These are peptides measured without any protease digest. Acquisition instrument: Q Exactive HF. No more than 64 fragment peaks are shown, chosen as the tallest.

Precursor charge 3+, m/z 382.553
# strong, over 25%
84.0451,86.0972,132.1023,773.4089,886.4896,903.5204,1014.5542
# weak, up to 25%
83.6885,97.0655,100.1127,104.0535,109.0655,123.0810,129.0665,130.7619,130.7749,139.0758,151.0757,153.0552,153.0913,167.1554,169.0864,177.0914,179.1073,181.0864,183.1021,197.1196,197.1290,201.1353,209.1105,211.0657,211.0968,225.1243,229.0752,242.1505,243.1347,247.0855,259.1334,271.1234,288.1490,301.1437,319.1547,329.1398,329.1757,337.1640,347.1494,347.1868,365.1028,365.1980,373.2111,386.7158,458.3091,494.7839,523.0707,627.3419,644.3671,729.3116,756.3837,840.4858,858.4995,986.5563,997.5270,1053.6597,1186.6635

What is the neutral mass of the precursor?
M = (m/z − 1.00728) × 3 = 1144.637 Da.

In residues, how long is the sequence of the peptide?
Number of residues: 9.

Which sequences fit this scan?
{"MRLSRELQL": "99%"}

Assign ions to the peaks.
y1 at 132.1023, y6++ at 373.2111, y7 at 858.4995, b2 at 288.1490, b5 at 644.3671, b6 at 773.4089, b7 at 886.4896, b8 at 1014.5542, y2-H2O at 242.1505, y2-NH3 at 243.1347, y7-H2O at 840.4858, b2-NH3 at 271.1234, b5-NH3 at 627.3419, b6-NH3 at 756.3837, b8-NH3 at 997.5270, a8 at 986.5563, imm. E-H2O at 84.0451, imm. L/I at 86.0972, imm. M at 104.0535